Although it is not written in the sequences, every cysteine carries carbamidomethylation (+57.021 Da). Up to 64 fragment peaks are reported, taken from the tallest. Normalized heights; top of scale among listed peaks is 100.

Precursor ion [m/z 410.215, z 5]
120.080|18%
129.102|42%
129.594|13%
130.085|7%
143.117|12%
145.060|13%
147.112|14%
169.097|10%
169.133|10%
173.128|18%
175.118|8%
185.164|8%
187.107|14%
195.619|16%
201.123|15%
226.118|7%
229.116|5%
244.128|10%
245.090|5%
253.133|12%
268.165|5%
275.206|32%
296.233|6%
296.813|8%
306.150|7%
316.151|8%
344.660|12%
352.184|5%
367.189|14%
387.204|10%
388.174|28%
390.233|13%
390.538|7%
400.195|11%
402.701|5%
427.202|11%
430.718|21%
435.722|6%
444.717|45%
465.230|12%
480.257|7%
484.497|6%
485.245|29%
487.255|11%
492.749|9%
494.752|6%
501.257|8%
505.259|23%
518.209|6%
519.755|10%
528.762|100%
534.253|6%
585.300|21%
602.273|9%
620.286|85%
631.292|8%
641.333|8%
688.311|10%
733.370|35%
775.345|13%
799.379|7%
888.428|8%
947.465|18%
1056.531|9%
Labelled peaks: y1 +K 147.112 | y2 +K 275.206 | y3 +D 390.233 | y3^2 195.619 | y4 +D 505.259 | y4^2 253.133 | y5 +D 620.286 | y6 +I 733.370 | y6^2 367.189 | y8 +S(+27.99)V 947.465 | b2 +LS 201.123 | b8^2 387.204 | b9 +D 888.428 | b9^2 444.717 | b9^3 296.813 | b10^2 +L 501.257 | y1-H2O 129.102 | y1-NH3 130.085 | y2-NH3^2 129.594 | y3-NH3^2 187.107 | y4-H2O^2 244.128 | y5-H2O 602.273 | y8-H2O^2 465.230 | a2 173.128 | internal SG 145.060 | internal DL 229.116
Shortlist:
1. LSGLGHAHDLVS(+27.99)VIDDDKK	medium

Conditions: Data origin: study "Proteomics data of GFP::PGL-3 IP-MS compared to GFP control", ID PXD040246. Biological source: Caenorhabditis elegans. Experimental condition: material: embryos; treatment: heat stress (26 °C); extract: GFP-Trap immunoprecipitation. Protease used: trypsin. MS2 spectra: HCD, acquired on Orbitrap Exploris 480.